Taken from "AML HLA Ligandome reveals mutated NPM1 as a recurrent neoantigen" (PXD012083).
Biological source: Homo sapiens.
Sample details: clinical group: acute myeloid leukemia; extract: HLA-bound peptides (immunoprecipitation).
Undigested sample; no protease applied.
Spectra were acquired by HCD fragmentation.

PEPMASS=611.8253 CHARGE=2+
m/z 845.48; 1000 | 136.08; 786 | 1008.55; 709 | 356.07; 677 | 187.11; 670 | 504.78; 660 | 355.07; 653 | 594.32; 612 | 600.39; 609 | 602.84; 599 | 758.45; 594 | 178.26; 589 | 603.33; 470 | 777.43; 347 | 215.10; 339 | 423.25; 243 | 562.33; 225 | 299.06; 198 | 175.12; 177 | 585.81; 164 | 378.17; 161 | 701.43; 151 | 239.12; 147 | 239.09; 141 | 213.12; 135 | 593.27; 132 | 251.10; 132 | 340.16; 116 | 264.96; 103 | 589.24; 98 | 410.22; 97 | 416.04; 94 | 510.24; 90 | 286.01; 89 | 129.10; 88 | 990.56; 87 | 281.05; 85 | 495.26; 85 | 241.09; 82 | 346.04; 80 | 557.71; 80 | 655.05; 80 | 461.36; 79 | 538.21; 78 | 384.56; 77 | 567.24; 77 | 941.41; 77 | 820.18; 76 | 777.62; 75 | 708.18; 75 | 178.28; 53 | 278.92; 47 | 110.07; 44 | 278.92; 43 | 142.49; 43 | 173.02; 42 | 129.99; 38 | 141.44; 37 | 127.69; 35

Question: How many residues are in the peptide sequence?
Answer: Number of residues: 11.

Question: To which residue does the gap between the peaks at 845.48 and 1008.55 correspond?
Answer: With a residue mass of 163.06, tyrosine (Y) matches the gap of 163.07.

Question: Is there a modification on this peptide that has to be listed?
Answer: No, none to report.

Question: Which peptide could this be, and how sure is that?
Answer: DVYSGTPTKVR
Certainty: almost certain, 99%

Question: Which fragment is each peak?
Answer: 175.12 y1, 600.39 y5, 701.43 y6, 758.45 y7, 845.48 y8, 423.25 y8^2, 1008.55 y9, 504.78 y9^2, 215.10 b2, 378.17 b3, 187.11 a2, 251.10 internal YS, 136.08 immonium Y

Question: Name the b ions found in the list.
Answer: b2 and b3.